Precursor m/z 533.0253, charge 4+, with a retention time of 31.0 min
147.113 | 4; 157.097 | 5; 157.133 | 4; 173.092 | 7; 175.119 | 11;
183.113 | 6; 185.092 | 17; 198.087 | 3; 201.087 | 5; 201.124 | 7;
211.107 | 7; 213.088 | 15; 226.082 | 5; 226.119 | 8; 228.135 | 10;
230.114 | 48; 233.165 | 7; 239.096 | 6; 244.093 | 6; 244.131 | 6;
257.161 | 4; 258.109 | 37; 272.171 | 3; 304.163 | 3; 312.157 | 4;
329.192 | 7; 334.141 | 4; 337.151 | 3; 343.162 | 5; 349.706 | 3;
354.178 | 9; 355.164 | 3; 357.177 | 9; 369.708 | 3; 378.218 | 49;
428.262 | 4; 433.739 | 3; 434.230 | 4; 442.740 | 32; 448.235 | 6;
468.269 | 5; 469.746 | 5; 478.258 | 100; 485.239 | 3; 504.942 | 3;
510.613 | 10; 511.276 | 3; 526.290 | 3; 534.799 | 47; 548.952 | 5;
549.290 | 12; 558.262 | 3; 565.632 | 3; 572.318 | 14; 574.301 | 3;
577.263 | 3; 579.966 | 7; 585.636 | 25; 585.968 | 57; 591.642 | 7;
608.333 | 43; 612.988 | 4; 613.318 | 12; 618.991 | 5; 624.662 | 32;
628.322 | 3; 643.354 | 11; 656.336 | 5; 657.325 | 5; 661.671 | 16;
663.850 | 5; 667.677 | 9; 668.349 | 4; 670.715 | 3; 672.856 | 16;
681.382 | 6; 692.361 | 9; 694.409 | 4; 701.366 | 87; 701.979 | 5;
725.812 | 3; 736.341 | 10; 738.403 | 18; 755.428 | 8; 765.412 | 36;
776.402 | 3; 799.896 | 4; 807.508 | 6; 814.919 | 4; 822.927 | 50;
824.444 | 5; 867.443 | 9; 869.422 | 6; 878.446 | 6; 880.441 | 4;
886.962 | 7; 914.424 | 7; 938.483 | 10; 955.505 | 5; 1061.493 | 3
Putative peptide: (+57.02)-AEVQDKGEFLAEGGGVRGPR (weak) or AE(+57.02)VQDKGEFLAEGGGVRGPR (very weak)
The site of the modification is ambiguous.
Interpreted peaks under the best match: 157.097: int GV; 173.092: int AE-CO; 175.119: y1; 201.087: int AE; 228.135: int VQ; 230.114: a2; 244.093: int QD; 244.131: int DK; 258.109: b2; 272.171: y2; 329.192: y3; 334.141: int GEF; 343.162: int VQD; 349.706: y7 2+; 357.177: b3; 369.708: y8-NH3 2+; 378.218: y8 2+; 433.739: y9-H2O 2+; 434.230: y9-NH3 2+; 442.740: y9 2+; 468.269: y4-NH3; 469.746: y10-NH3 2+; 478.258: y10 2+; 485.239: b4; 510.613: y15 3+; 526.290: y11-NH3 2+; 534.799: y11 2+; 548.952: y16 3+; 591.642: y17 3+; 608.333: y12 2+; 624.662: y18 3+; 663.850: y13-H2O 2+; 667.677: y19 3+; 672.856: y13 2+; 681.382: y7-NH3; 692.361: y14-H2O 2+; 701.366: y14 2+; 736.341: b14-NH3 2+; 738.403: y8-NH3; 755.428: y8; 765.412: y15 2+; 822.927: y16 2+; 867.443: y9-NH3; 878.446: y17-NH3 2+; 886.962: y17 2+; 914.424: b8; 938.483: y10-NH3; 955.505: y10; 1061.493: b9

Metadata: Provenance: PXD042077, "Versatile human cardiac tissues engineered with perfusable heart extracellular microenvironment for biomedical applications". Sample origin: Sus scrofa domesticus. Sample conditions: material: decellularized heart extracellular matrix hydrogel. The protein sample was treated with trypsin for digestion. Run on Q Exactive HF, fragmented with HCD.